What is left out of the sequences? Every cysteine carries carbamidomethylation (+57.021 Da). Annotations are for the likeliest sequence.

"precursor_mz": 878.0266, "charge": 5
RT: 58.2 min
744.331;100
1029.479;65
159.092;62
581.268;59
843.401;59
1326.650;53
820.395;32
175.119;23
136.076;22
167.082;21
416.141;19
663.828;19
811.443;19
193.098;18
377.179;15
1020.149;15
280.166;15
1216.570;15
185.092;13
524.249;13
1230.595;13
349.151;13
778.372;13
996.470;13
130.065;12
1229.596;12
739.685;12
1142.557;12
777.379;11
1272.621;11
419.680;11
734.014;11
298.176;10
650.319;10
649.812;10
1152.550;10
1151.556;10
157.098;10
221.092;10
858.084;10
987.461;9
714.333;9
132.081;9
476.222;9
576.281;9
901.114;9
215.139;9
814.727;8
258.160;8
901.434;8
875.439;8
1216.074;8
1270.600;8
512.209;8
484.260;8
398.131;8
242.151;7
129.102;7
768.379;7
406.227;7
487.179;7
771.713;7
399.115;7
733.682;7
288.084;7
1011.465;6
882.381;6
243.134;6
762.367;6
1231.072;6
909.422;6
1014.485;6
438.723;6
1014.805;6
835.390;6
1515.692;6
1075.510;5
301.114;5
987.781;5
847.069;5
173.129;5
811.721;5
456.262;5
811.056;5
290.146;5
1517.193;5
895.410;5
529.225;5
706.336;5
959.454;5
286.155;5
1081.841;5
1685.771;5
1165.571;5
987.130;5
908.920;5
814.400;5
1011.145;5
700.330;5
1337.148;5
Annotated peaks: {"175.119": "y1 +R", "290.146": "y2 +D", "377.179": "y3 +S", "524.249": "y4 +F", "581.268": "y5 +G", "744.331": "y6 +Y", "843.401": "y7 +V", "1029.479": "y8 +W", "1142.557": "y9 +L", "1229.596": "y10 +S", "1326.650": "y11 +P", "663.828": "y11^2+", "1011.465": "y8-H2O", "1075.510": "y19-H2O^2+", "706.336": "b12-H2O^2+", "157.098": "int. PS-CO", "167.082": "int. PS-H2O", "185.092": "int. PS", "193.098": "int. YG-CO", "215.139": "int. TI", "221.092": "int. YG", "242.151": "int. IQ", "243.134": "int. IE", "258.160": "int. WV-CO", "280.166": "int. PSL-H2O", "286.155": "int. WV", "288.084": "int. GDD", "298.176": "int. PSL", "301.114": "int. QGD", "416.141": "int. QGDD", "136.076": "immonium Y", "159.092": "immonium W", "1230.595": "y10 M+1"}
What it could be: {"MDAQEHKISLFEGANFKGNTIEIQGDDAPSLWVYGFSDR": "good"}
Mods: none
Molecular formula: C195H289N51O63S
Calculated mass: 4385.0699 Da
Precursor error: +6.1 ppm
Bonds covered: 11 of 38
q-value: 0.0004
From protein: Beta-crystallin B1 (CRYBB1, P53674)
Location: 144-182
Precursor neutral mass: 4385.097 Da
Order taken from the database: M1-A28

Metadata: The origin of the sample is Homo sapiens. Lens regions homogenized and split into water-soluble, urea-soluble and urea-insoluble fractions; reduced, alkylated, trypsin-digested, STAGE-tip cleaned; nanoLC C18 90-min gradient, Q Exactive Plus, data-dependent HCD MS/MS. Conditions of this sample: material: lens fiber cells; extract: urea-soluble fraction; lens region: inner nucleus. Proteolysis was carried out with trypsin. Which fragmentation method? HCD.